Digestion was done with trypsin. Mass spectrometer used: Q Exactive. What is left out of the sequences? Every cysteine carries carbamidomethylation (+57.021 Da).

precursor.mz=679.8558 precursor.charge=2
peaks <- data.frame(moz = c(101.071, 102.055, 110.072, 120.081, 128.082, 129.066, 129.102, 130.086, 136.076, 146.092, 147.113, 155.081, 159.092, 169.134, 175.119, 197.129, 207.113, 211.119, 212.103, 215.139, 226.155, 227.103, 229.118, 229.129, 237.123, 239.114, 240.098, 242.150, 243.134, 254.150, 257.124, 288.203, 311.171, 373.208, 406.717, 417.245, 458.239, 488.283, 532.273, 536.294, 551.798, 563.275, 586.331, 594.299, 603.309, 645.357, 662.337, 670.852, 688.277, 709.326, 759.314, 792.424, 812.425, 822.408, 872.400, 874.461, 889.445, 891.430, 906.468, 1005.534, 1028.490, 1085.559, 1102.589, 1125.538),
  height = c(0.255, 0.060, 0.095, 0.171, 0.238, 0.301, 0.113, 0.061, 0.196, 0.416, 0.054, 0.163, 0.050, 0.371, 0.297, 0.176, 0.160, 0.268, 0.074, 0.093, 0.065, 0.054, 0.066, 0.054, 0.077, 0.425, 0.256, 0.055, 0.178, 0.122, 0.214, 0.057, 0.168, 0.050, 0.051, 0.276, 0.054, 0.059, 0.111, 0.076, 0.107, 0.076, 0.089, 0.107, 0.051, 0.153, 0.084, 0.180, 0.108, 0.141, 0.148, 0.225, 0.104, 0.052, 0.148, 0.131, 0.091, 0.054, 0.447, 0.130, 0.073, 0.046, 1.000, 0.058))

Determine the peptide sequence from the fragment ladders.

The precursor has m/z 679.8558 and charge 2+, which gives a neutral mass of 1357.697 Da.

y series, C-terminal end first, starting from the mass of water plus a proton (19.018):
y1 175.119: +156.101 = R
y3 417.245: +242.126 = possibly E + L/I, or K + N (order not shown)
y4 532.273: +115.028 = D
y5 645.357: +113.084 = L/I
y6 792.424: +147.067 = F
y7 906.468: +114.044 = N
y8 1005.534: +99.066 = V
y9 1102.589: +97.055 = P
From the final y ion to the whole peptide (MH+): 256.12 = perhaps Q + Q

So far the sequence reads {256.12}PVNFLD{242.126}R, with masses in place of the unread parts. I and L are not distinguished.

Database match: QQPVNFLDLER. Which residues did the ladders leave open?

256.12: QQ, 256.117 by calculation
242.126: LE, 242.127 by calculation
The peptide's calculated mass is 1357.699 Da.

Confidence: near certain
Identified fragments: 175.119 = y1, 417.245 = y3, 532.273 = y4, 645.357 = y5, 792.424 = y6, 906.468 = y7, 1005.534 = y8, 1102.589 = y9, 551.798 = y9++, 257.124 = b2, 889.445 = y7-NH3, 1085.559 = y9-NH3, 239.114 = b2-H2O, 240.098 = b2-NH3, 101.071 = a1, 229.129 = a2, 670.852 = prec-H2O++, 169.134 = PV-CO internal, 197.129 = PV internal, 215.139 = LE-CO internal, 229.118 = LD internal, 243.134 = LE internal, 311.171 = PVN internal, 458.239 = PVNF internal, 102.055 = Imm-E, 120.081 = Imm-F